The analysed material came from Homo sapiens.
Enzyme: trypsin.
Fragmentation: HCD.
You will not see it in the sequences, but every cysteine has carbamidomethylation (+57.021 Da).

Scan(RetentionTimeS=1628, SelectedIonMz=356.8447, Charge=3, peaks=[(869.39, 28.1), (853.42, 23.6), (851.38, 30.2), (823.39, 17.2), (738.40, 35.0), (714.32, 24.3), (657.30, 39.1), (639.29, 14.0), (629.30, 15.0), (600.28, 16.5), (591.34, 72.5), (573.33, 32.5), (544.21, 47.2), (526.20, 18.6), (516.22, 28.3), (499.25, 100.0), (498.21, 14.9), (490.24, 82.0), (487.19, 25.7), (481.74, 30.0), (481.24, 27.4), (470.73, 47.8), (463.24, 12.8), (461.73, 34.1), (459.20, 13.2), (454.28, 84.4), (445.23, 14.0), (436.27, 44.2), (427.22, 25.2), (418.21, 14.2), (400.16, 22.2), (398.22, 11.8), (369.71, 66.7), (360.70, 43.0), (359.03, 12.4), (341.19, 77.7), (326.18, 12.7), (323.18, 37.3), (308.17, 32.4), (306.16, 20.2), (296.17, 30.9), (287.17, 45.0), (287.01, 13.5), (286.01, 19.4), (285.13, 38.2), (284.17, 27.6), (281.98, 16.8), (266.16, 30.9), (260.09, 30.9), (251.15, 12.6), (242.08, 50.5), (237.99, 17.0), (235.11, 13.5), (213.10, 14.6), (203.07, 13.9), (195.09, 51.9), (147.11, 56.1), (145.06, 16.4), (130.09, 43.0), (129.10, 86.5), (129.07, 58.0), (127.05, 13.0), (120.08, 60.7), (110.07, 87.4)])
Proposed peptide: AGSDFHIGHK
Probability correct: 99%
Modified residues: none | Elemental formula: C47H69N15O14 | Calculated monoisotopic mass: 1067.5148 Da | Mass error: -2.4 ppm | From protein: DNA polymerase iota (POLI, Q9UNA4) | Protein positions: 731-740 | Organism: Homo sapiens
Ion assignments: 147.11 y1, 284.17 y2, 341.19 y3, 454.28 y4, 591.34 y5, 296.17 y5++, 738.40 y6, 369.71 y6++, 853.42 y7, 427.22 y7++, 470.73 y8++, 499.25 y9++, 129.07 b2, 129.10 y1-H2O, 130.09 y1-NH3, 266.16 y2-H2O, 323.18 y3-H2O, 436.27 y4-H2O, 418.21 y7-H2O++, 461.73 y8-H2O++, 490.24 y9-H2O++, 127.05 internal GS-H2O, 145.06 internal GS, 195.09 internal GH, 203.07 internal SD, 242.08 internal GSD-H2O, 251.15 internal HI, 260.09 internal GSD, 285.13 internal FH, 308.17 internal HIG, 398.22 internal FHI, 400.16 internal DFH, 445.23 internal HIGH, 487.19 internal SDFH, 110.07 Imm-H, 120.08 Imm-F